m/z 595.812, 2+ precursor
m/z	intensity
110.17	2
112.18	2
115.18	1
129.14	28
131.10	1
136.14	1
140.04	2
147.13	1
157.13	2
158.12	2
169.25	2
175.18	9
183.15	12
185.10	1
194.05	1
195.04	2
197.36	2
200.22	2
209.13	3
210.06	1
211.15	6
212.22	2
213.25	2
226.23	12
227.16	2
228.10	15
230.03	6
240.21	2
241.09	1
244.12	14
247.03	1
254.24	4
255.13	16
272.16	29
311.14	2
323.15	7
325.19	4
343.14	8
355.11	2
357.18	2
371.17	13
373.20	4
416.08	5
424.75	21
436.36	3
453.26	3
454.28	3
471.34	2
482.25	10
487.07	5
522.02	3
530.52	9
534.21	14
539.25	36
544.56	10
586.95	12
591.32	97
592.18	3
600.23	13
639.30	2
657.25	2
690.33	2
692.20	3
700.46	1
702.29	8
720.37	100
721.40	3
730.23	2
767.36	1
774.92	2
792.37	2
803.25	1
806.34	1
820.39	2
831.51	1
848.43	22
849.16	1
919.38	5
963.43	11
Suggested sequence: LNDKEGYVPR (99%)
Mods: none; Chemical formula: C52H83N15O17; Matched intensity: 72%; Cleavages seen: 9 of 9
Matched peaks: y6 at 720.37; y5 at 591.32; y9++ at 539.25; y2 at 272.16; y7 at 848.43; y7++ at 424.75; y2-NH3 at 255.13; b2 at 228.10; y4 at 534.21; b5 at 600.23; y3 at 371.17; precursor-H2O++ at 586.95; y8 at 963.43; y8++ at 482.25; y1 at 175.18; y6-H2O at 702.29; b3 at 343.14; b2-NH3 at 211.15; b8 at 919.38; b3-H2O at 325.19; y5 iso1 at 592.18; b4-NH3 at 454.28; b4-H2O at 453.26; y6 iso1 at 721.40; a2 at 200.22; b4 at 471.34; a7 at 792.37; y1-H2O at 157.13; b7 at 820.39

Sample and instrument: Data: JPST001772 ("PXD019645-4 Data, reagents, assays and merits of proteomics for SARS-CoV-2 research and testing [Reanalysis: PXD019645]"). Cell lysates digested, fractionated, analysed by LC-MS/MS on an Orbitrap Fusion Lumos. Digestion enzyme: trypsin. Run on Orbitrap Fusion Lumos. The fragment scans are low resolution (about ±0.5 m/z).